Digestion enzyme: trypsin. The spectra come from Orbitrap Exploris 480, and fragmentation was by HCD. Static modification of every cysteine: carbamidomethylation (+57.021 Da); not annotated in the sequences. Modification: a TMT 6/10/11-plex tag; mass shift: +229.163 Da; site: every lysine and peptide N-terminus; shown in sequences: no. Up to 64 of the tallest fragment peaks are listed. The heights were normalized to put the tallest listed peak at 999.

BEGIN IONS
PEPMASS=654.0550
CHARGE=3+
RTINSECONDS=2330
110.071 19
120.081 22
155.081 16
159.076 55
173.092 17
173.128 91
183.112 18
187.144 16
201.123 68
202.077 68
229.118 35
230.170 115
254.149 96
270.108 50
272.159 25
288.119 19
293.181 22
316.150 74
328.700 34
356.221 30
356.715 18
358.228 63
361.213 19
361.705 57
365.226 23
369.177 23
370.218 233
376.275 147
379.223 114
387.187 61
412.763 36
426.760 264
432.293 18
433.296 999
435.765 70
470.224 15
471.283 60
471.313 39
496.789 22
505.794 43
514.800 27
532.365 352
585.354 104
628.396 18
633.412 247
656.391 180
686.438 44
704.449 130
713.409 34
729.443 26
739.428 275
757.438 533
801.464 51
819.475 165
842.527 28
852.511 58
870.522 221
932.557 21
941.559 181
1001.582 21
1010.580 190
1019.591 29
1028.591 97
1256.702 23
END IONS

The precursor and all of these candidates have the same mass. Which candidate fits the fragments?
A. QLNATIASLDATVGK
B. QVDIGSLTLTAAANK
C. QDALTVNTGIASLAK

A
For the b and y ions, the match counts are 17 for A, 2 for B and 2 for C.

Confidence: very high
Ions assigned: 376.28 = y1, 433.30 = y2, 532.37 = y3, 633.41 = y4, 704.45 = y5, 819.48 = y6, 932.56 = y7, 1019.59 = y8, 358.23 = b1, 471.31 = b2, 585.35 = b3, 656.39 = b4, 757.44 = b5, 870.52 = b6, 941.56 = b7, 1028.59 = b8, 1256.70 = b10, 686.44 = y5-H2O, 801.46 = y6-H2O, 1001.58 = y8-H2O, 739.43 = b5-H2O, 852.51 = b6-H2O, 1010.58 = b8-H2O, 628.40 = a4, 729.44 = a5, 842.53 = a6, 155.08 = internal AT-H2O, 159.08 = internal AS, 173.09 = internal AT, 173.13 = internal SL-CO, 183.11 = internal SL-H2O, 201.12 = internal SL, 229.12 = internal LD, 254.15 = internal IAS-H2O, 270.11 = internal DAT-H2O, 272.16 = internal IAS, 288.12 = internal DAT, 316.15 = internal SLD, 387.19 = internal ASLD, 230.17 = cleaved tag